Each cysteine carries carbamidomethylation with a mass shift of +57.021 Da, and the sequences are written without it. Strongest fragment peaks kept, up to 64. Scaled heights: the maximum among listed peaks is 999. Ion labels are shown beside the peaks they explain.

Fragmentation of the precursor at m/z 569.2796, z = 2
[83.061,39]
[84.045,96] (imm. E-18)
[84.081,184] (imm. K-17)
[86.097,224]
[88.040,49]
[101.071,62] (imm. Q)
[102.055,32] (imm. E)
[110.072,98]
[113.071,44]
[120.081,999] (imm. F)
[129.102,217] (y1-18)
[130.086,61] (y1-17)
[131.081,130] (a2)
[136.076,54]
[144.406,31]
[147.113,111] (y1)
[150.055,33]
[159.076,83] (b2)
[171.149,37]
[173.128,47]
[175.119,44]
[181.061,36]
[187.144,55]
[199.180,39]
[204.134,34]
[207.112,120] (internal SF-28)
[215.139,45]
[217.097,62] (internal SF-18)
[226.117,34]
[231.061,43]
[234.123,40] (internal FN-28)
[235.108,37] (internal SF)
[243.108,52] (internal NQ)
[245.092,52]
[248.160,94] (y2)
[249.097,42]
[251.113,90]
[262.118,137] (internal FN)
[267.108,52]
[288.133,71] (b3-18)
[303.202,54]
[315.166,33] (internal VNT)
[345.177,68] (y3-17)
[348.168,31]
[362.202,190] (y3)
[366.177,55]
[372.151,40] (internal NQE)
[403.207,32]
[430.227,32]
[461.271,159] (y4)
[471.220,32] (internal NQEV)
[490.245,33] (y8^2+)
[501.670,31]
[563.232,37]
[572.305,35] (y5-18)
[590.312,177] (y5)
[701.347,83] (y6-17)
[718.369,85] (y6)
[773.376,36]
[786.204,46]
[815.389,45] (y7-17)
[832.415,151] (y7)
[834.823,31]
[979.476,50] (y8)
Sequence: ASFNQEVNTK
Match confidence: 99%
Formula: C48H76N14O18 | Intensity explained: 70% | Cleavages seen: 8 of 9 | From protein: Flotillin (FLOT2, A0A671YIX3) | Residues: 259-268 | Protein's organism: Sparus aurata | Neutral mass: 1136.545 Da | Order not fixed by the main ion series: A1-S2

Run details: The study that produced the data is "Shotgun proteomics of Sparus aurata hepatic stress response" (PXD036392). The sample was taken from Sparus aurata. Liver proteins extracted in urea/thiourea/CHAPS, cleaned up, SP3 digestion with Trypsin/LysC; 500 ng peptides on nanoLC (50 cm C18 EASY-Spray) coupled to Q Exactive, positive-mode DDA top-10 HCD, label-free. Sample details: material: liver; trial: overcrowding; time: 54 days. The proteins were cleaved with trypsin. The data come from Q Exactive.